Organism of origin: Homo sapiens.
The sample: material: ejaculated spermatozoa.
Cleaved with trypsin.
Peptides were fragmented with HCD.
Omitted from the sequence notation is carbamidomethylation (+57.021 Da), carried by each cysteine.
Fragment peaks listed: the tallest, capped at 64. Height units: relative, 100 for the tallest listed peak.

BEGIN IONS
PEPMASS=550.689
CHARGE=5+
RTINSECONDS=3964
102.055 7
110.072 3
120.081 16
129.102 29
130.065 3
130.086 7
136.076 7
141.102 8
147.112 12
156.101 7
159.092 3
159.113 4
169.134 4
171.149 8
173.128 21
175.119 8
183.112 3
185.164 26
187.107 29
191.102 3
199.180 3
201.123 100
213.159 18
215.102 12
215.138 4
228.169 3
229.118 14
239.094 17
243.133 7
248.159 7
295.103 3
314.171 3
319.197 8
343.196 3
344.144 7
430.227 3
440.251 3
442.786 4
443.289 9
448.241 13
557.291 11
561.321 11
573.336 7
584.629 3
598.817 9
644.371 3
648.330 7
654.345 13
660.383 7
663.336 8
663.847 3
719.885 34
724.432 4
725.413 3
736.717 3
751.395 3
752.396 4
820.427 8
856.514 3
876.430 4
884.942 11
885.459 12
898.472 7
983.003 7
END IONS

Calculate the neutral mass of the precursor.
2748.409 Da. Working: subtract the proton mass 1.00728 from the m/z, then multiply by 5.

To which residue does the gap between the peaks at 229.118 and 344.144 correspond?
The step is 115.026; aspartate (D) has residue mass 115.027 and matches it.

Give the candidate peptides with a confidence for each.
DIDVVKDPVEDELHKEVEVIEATK
Est. probability: 0.99

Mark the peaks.
- immonium E, 102.06
- immonium H, 110.07
- y(1)-H2O, 129.10
- y(1)-NH3, 130.09
- y(1), 147.11
- a(2), 201.12
- b(2), 229.12
- y(2), 248.16
- internal-DVV, 314.17
- y(3), 319.20
- internal-VKD, 343.20
- b(3), 344.14
- y(4)-H2O, 430.23
- internal-VKDP, 440.25
- y(4), 448.24
- y(5), 561.32
- y(6), 660.38
- y(19)^3, 736.72
- y(14)^2, 820.43
- y(15)-NH3^2, 876.43
- y(15)^2, 884.94
- y(17)^2, 983.00

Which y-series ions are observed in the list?
y1, y2, y3, y4, y5, y6, y14, y15, y17 and y19.

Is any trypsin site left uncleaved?
Number missed: 2, directly after K6 and K15.

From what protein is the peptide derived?
Tektin-2 (TEKT2, Q9UIF3), residues 125 to 148.